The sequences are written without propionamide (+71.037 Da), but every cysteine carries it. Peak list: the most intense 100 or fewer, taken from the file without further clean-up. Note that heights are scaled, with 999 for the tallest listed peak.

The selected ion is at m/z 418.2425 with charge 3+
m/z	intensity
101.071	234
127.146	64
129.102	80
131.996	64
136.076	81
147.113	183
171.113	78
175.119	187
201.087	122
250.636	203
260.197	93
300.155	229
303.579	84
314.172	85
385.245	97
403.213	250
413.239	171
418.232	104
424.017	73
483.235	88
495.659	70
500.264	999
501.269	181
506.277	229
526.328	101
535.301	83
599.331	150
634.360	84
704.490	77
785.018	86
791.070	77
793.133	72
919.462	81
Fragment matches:
y1: 175.119
y3: 403.213
y4: 500.264
y4^2: 250.636
y5: 599.331
b2: 171.113
b3: 300.155
b4: 413.239
b5: 526.328
y4-NH3: 483.235
a4: 385.245
int(AE): 201.087
int(AEI): 314.172
immonium Q: 101.071
y4+i: 501.269
Matches:
#1 VAEILQVPPMR, 99%
Elemental formula: C56H97N15O15S
Monoisotopic mass: 1251.7009 Da
Explained intensity: 65%
Cleavages seen: 8 of 10
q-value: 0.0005
Order taken from the database: V1-A2, P9-M10

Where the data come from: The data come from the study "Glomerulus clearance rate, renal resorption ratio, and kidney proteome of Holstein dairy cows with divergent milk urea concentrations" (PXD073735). This one is from Bos taurus. Sample conditions: strain: German Holstein; material: kidney cortex and medulla; medium: total mixed ration, 15% crude protein. Enzyme used for proteolysis: trypsin. Instrument | Q Exactive HF.